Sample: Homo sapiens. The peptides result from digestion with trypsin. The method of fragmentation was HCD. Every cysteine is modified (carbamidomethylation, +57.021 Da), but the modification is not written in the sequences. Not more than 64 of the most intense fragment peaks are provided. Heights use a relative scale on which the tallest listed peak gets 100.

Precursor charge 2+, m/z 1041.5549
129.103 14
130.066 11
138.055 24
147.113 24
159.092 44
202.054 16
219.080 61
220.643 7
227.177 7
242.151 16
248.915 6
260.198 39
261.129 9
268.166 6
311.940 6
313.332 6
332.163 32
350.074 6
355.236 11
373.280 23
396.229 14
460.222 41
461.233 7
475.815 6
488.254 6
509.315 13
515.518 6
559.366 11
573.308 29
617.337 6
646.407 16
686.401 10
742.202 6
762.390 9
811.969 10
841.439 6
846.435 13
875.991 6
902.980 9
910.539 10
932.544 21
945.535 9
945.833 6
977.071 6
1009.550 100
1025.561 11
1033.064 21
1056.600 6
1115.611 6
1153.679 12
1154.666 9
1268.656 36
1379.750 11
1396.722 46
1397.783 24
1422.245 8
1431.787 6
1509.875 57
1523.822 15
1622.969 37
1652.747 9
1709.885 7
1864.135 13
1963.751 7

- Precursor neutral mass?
  (m/z − 1.00728) × 2 = 2081.095 Da.

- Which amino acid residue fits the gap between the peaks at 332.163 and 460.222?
  Observed 128.059, residue mass 128.059, matched to glutamine (Q).

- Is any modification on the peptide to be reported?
  Yes, the following: oxidation on M2.

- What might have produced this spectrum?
  AM(ox)LQLLQDKDTYSWLLK [confident, 99%]

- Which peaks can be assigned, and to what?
  y1-H2O 129.10
y1 147.11
immonium W 159.09
b2 219.08
y2 260.20
b3-CH4SO 268.17
b3 332.16
int LQL 355.24
y3 373.28
b4 460.22
y4 559.37
b5 573.31
b6 686.40
prec-CH4SO^2 1009.55
y10 1268.66
y11 1396.72

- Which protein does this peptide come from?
  Interferon-induced GTP-binding protein Mx1 (MX1, P20591), residues 615 to 631.

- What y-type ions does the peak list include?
  y1, y2, y3, y4, y10 and y11.